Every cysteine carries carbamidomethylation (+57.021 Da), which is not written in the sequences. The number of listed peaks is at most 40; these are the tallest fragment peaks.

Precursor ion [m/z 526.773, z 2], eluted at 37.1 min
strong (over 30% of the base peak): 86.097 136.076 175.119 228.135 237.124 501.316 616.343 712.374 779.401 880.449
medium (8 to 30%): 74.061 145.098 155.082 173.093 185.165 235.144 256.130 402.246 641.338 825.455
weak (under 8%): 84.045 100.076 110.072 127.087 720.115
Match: ATTYDVVQR
Est. probability: 0.99
Close rivals: none found
Modified residues: none
Calculated monoisotopic mass: 1051.5298 Da
Matched intensity: 70%
Cleavages seen: 6 of 8
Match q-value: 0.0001
Residues the ladder does not order: A1-T2, V7-Q8
Assigned peaks: {"immonium T": 74.06, "immonium Q-NH3": 84.05, "immonium Y": 136.08, "a2": 145.10, "b2-H2O": 155.08, "b2": 173.09, "y1": 175.12, "VQ internal": 228.14, "b3-H2O": 256.13, "y3": 402.25, "y4": 501.32, "y5": 616.34, "y6": 779.40, "y7": 880.45}

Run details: The origin of the sample is Microbacterium sp. The sample: strain: Viu2A. The digest was prepared with trypsin. Source instrument: Q Exactive HF.